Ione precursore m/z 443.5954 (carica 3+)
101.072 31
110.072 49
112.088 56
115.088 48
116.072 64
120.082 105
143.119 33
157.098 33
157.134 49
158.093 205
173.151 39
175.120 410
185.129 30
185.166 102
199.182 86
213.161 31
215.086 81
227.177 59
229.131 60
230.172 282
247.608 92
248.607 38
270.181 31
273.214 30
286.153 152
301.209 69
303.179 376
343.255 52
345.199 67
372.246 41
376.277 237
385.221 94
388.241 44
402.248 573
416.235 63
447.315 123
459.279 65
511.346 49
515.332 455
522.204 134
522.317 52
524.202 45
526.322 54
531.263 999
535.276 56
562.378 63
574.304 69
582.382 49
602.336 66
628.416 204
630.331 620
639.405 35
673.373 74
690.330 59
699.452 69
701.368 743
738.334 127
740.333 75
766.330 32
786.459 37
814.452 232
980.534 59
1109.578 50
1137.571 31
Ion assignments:
175.12 y1 +R
303.18 y3 +GA
402.25 y4 +V
515.33 y5 +L
628.42 y6 +L
699.45 y7 +A
345.20 b1 +[TMT6plex]-D
416.24 b2 +A
531.26 b3 +D
630.33 b4 +V
701.37 b5 +A
814.45 b6 +L
158.09 y1-NH3
229.13 y2-NH3
286.15 y3-NH3
385.22 y4-NH3
388.24 a2
602.34 a4
673.37 a5
786.46 a6
157.10 internal VG
157.13 internal AL-CO
185.13 internal AL
185.17 internal LV-CO
199.18 internal LL-CO
213.16 internal LV
227.18 internal LL
270.18 internal LVG
112.09 imm. R-NH3
230.17 cleaved tag
Suggested sequence: [TMT6plex]-DADVALLVGAR
Probability correct: 99%
Modifications: a TMT 6/10/11-plex tag on the N-terminus
Calculated monoisotopic mass: 1327.7663 Da
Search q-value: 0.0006
Taxon: Cupriavidus necator
Precursor neutral mass: 1327.764 Da

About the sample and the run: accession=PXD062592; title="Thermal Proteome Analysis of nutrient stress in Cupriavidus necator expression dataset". This sample is of Cupriavidus necator H16 origin. Sample details: strain: H16; material: cells. Protease: trypsin. Instrument used: Q Exactive. The software merged each recognised isotope cluster into one peak at charge 1.